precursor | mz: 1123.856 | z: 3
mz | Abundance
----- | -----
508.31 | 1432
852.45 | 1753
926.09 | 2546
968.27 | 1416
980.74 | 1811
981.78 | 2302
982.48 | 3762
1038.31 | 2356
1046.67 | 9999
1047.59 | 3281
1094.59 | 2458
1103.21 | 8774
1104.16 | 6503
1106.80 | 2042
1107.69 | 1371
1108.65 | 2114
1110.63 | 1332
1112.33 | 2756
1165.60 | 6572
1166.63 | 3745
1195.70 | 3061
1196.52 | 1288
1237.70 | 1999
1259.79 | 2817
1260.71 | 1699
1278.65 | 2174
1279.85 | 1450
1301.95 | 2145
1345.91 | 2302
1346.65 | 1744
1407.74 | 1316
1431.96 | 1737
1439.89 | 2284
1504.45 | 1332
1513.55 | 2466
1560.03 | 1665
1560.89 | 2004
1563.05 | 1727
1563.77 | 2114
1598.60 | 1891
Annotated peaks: 508.31 (y4); 852.45 (y7); 980.74 (y8); 1108.65 (y9); 1165.60 (y10); 1278.65 (y11); 1407.74 (y12); 1345.91 (y23^2); 1560.03 (y26^2); 981.78 (b16^2); 1046.67 (b17^2); 1103.21 (b18^2); 1195.70 (b20^2); 1259.79 (b21^2); 1431.96 (b24^2); 1513.55 (b25^2); 1563.05 (b26^2); 1598.60 (b27^2); 1504.45 (b25-H2O^2); 1563.77 (a13); 1301.95 (y22^2 or b22-NH3^2); 1166.63 (y10 M+1)
Likeliest peptide: NHLEWSPTRDPEEEELELGQQTQDYVAR 0.90
Mods: none; Monoisotopic mass: 3368.5545 Da; Backbone bonds with an ion: 12 of 27; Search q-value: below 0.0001; Measured neutral mass: 3368.546 Da

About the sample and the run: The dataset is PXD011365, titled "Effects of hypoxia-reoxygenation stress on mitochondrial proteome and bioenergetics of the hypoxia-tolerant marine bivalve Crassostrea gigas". Origin (species): Magallana gigas. Sample details: material: gill mitochondria; extract: phosphoprotein-enriched mitochondrial proteins. The enzyme used for digestion was trypsin. MS2 resolution: low (0.5 m/z tolerance).